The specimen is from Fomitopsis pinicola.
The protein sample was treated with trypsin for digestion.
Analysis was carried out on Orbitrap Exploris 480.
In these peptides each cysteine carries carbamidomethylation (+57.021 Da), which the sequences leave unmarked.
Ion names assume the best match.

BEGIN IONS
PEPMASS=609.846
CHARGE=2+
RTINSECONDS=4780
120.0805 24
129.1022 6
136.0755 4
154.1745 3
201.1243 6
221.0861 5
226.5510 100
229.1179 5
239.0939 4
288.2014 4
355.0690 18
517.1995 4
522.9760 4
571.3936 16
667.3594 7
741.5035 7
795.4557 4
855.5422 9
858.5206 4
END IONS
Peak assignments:
- y2, 288.20
- y5, 571.39
- y7, 741.50
- y8, 855.54
- b5-H2O, 517.20
- imm(F), 120.08
Leading candidate: ESFNGLGIILR - probable, 90%
Mods: none; Formula: C55H91N15O16; Share of listed intensity explained: 27%; Bond coverage: 4 of 10; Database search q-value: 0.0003; Protein: HCP-like protein (FOMPIDRAFT_1143800, S8EC46); Residues: 456-466; Order not fixed by the main ion series: E1-F3, G5-L6, G7-I9, L10-R11